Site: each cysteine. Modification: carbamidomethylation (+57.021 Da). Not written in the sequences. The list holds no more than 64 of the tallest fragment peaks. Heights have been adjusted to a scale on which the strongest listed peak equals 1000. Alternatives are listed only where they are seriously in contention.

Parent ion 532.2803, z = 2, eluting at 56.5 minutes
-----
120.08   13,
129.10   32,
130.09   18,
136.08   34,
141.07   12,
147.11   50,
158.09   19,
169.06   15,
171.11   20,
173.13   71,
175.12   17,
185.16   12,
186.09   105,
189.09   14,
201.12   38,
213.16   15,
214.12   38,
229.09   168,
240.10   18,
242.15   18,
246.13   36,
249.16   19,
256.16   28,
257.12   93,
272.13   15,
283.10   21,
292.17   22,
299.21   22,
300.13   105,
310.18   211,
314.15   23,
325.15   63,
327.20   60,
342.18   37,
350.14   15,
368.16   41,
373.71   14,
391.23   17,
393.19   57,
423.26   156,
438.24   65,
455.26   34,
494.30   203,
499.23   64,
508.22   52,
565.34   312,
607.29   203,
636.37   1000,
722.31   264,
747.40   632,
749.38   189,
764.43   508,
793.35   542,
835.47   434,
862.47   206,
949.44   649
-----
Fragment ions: y1-H2O 129.10, y1-NH3 130.09, Imm-Y 136.08, y1 147.11, NA-CO internal 158.09, NA internal 186.09, AAA internal 214.12, b2 229.09, AAL internal 256.16, a3 272.13, b3-NH3 283.10, y2-H2O 292.17, b3 300.13, y2 310.18, NAQ internal 314.15, AAAL internal 327.20, AQAA internal 342.18, y3 423.26, y4 494.30, b5 499.23, y5 565.34, y6 636.37, y7-NH3 747.40, y7 764.43, y8 835.47
Assignment: (+43.01)-ANAQAAALYK, probable
PTMs: carbamylation on the N-terminus; Chemical formula: C46H74N14O15; Precursor error: +0.2 ppm; Intensity explained: 60%; Bond coverage: 8 of 9; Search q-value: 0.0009; Source protein: Macrophage-capping protein (CAPG, P40121); Protein's organism: Homo sapiens; Observed mass: 1062.546 Da; Order not fixed by the main ion series: A1-N2

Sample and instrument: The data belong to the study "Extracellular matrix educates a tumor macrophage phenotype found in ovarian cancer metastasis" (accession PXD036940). Origin (species): Homo sapiens. Recorded for this sample: clinical group: ovarian cancer metastasis; extract: ECM enrichment, urea solubilization, trypsin digest. Digested with trypsin. The instrument in this experiment was Q Exactive.